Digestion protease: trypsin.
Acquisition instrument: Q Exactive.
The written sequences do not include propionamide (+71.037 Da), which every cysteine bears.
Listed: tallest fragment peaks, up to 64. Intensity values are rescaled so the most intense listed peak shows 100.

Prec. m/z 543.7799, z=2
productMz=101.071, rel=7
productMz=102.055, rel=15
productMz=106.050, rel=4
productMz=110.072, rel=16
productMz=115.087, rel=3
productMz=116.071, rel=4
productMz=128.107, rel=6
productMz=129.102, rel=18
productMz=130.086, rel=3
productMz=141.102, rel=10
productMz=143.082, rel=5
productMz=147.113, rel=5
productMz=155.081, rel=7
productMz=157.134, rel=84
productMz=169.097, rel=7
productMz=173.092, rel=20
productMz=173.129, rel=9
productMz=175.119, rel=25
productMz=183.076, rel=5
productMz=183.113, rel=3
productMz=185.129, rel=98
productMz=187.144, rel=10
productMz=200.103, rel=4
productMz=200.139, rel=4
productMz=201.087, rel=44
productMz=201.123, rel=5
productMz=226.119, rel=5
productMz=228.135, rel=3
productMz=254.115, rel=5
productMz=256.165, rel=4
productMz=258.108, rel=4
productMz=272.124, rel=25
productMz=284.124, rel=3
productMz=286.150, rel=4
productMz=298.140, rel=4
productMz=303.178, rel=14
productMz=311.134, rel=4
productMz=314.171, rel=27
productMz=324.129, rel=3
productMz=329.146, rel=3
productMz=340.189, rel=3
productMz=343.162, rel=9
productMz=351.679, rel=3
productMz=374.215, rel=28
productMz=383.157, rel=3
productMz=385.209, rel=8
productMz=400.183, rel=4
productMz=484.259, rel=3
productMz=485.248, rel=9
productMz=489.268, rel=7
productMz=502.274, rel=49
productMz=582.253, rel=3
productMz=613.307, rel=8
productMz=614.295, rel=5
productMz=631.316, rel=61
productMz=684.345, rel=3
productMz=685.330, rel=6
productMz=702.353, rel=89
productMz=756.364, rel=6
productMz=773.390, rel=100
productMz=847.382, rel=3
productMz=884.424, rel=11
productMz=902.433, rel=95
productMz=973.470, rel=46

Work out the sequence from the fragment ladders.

With m/z 543.7799 and charge 2+, the precursor has a neutral mass of 1085.545 Da.

From a start of water plus a proton (19.018), the y ions read from the C-terminal end:
y1 175.119: +156.101 = R
y2 303.178: +128.059 = Q
y3 374.215: +71.037 = A
y4 502.274: +128.059 = Q
y5 631.316: +129.042 = E
y6 702.353: +71.037 = A
y7 773.390: +71.037 = A
y8 902.433: +129.043 = E
y9 973.470: +71.037 = A
How far from the last y ion to MH+? 113.08 = L/I

b series, N-terminal end first, starting from the mass of a proton (1.007):
b2 185.129: +184.122 = a gap that could be A + L/I
b3 314.171: +129.042 = E
b4 385.209: +71.038 = A

LAEAAEQAQR, calculated mass 1085.547 Da, is the peptide that was matched. The masses do not tell L from I, so that choice is not read from the ladders.

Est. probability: 0.99
Peak labels:
mz,ion
175.12,y1
303.18,y2
374.22,y3
502.27,y4
631.32,y5
702.35,y6
351.68,y6²⁺
773.39,y7
902.43,y8
973.47,y9
185.13,b2
314.17,b3
385.21,b4
286.15,y2-NH3
485.25,y4-NH3
613.31,y5-H2O
614.30,y5-NH3
684.35,y6-H2O
685.33,y6-NH3
756.36,y7-NH3
884.42,y8-H2O
157.13,a2
115.09,int AA-CO
143.08,int AA
173.09,int AE-CO
183.08,int AE-H2O
200.10,int QA
201.09,int AE
254.12,int AEA-H2O
258.11,int EQ
272.12,int AEA
311.13,int AEQ-H2O
329.15,int AEQ
343.16,int AEAA
400.18,int AAEQ
101.07,immonium Q
102.06,immonium E